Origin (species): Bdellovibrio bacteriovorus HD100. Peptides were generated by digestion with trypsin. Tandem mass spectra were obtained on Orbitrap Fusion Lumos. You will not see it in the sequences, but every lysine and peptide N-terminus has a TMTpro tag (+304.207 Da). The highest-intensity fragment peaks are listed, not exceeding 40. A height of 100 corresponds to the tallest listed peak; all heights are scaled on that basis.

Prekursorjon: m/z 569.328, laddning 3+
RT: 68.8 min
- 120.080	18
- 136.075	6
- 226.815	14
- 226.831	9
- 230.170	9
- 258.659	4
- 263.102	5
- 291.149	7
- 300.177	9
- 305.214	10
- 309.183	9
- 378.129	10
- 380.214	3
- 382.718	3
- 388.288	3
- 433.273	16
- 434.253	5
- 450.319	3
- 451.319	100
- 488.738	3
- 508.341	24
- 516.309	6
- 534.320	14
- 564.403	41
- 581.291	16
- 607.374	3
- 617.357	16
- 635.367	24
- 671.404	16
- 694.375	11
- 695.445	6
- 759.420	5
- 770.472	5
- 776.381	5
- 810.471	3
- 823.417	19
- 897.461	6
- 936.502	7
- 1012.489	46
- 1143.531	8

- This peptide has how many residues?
  The peptide has 9 residues.

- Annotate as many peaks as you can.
  * 451.319 = y1+
* 508.341 = y2+
* 671.404 = y3+
* 770.472 = y4+
* 434.253 = b1+
* 581.291 = b2+
* 694.375 = b3+
* 823.417 = b4+
* 936.502 = b5+
* 759.420 = b4-CH4SO+
* 136.075 = immonium Y
* 305.214 = intact tag

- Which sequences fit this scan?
  1) EM[Oxidation]LEIVYGK (confident)